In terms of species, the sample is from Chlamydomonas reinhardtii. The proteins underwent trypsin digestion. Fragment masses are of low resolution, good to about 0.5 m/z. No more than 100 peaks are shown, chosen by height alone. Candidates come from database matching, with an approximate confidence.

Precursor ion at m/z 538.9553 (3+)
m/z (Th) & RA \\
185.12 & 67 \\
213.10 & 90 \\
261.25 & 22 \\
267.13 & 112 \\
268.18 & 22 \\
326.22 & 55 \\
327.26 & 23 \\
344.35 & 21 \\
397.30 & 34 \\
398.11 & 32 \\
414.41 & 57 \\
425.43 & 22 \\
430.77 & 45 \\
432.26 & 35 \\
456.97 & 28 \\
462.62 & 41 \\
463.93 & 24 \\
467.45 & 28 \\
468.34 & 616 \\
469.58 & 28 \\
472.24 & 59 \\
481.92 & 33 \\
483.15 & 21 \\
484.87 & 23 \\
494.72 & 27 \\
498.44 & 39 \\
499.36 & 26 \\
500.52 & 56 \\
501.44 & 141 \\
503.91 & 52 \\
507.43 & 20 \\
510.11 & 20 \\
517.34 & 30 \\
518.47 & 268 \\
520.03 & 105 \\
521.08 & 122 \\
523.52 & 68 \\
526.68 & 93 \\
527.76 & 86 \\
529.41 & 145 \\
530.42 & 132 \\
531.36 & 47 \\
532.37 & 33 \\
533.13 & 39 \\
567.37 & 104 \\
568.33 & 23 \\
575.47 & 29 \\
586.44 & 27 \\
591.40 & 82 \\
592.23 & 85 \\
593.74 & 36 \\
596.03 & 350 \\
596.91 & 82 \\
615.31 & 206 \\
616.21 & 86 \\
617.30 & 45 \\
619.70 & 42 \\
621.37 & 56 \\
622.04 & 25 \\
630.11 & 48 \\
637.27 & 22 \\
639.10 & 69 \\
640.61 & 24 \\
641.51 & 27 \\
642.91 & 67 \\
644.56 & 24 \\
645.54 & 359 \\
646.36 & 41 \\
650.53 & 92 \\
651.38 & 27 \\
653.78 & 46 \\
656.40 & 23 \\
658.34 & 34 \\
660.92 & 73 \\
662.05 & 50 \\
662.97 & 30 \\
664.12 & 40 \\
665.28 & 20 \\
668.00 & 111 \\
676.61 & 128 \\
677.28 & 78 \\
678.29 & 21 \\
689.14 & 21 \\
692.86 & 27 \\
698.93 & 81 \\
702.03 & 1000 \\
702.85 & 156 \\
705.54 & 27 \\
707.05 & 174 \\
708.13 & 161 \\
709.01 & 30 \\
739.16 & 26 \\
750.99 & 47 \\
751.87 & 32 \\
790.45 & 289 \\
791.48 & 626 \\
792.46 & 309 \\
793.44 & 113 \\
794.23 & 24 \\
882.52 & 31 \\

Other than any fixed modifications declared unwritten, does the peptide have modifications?
No, nothing to report.

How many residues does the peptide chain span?
14 amino acid residues.

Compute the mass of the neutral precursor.
1613.844 Da; that is (m/z − 1.00728) times 3.

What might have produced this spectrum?
LVIVGHNPSEHAWR
Conf.: confident

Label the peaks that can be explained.
- 213.10: b2
- 326.22: b3
- 425.43: b4
- 432.26: y3
- 468.34: y12^3
- 501.44: y13^3
- 567.37: y9^2
- 591.40: a6
- 592.23: b11^2
- 596.03: y10^2
- 645.54: y11^2
- 702.03: y12^2
- 882.52: y7